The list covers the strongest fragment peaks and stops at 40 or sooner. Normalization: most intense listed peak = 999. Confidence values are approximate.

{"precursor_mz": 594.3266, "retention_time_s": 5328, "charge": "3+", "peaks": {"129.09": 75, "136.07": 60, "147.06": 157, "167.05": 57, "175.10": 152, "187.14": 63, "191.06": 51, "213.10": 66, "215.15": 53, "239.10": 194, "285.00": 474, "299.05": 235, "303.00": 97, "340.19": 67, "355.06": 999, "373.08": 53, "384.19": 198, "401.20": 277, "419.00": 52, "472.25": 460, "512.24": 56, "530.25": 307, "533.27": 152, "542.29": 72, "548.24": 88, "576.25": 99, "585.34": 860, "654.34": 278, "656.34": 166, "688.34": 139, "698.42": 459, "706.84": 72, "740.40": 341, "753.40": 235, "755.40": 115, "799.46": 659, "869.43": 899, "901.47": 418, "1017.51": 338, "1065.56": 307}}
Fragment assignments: 472.25 y(4) | 585.34 y(5) | 698.42 y(6) | 799.46 y(7) | 530.25 b(4) | 740.40 b(6) | 869.43 b(7) | 542.29 b(9)^2 | 384.19 b(3)-17 | 512.24 b(4)-18 | 1065.56 b(9)-18 | 533.27 b(9)-18^2
Best match: [+57.0215]-KQSEPLEITLLAPER
How sure: outside chance
Close rivals: K[+57.0215]QSEPLEITLLAPER [outside chance]; KQSE[+57.0215]PLEITLLAPER [outside chance]

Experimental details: The sample analysed here came from Homo sapiens. Sample conditions: material: skin tissue, formalin-fixed paraffin-embedded, laser-capture microdissected; clinical group: cutaneous squamous cell carcinoma tumor. Proteolytic enzyme: trypsin. Measured on LTQ Orbitrap.